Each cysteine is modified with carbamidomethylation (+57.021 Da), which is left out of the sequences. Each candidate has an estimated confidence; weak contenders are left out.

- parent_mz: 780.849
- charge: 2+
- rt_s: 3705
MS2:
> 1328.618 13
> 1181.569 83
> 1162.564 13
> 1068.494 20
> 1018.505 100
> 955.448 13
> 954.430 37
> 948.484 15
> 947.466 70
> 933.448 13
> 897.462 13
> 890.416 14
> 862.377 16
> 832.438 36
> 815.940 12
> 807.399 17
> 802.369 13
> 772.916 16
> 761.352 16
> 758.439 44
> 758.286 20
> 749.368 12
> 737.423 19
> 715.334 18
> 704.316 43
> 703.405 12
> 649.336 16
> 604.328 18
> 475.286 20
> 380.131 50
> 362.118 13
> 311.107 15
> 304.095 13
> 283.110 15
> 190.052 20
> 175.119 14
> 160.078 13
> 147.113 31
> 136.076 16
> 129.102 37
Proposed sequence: MTM[+15.9949]YADEVESQLK [confident]
Mods: oxidation on M3
Molecular formula: C65H105N15O25S2
Explained intensity: 55%
Backbone bonds with an ion: 10 of 12
Source protein: Nuclear cap-binding protein subunit 3 (NCBP3, Q53F19)
Species: Homo sapiens
Order not shown by the fragments: S10-L12
Peak labels:
ion	m/z
y_1-H2O	129.102
imm Y	136.076
y_1	147.113
internal M[+15.9949]Y-CO	283.110
internal M[+15.9949]Y	311.107
b_3-H2O	362.118
b_3	380.131
y_4	475.286
y_5	604.328
y_6	703.405
y_12++	715.334
y_7	832.438
y_8	947.466
y_9	1018.505
y_10	1181.569
y_11	1328.618

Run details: Taxonomy: Homo sapiens. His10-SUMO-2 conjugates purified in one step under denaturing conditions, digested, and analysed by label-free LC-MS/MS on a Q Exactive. The sample: strain: U2OS; treatment: hydroxyurea; time: 24 h; extract: His10-SUMO-2 conjugate purification (denaturing). The enzyme used for digestion was trypsin. Fragmentation technique: HCD.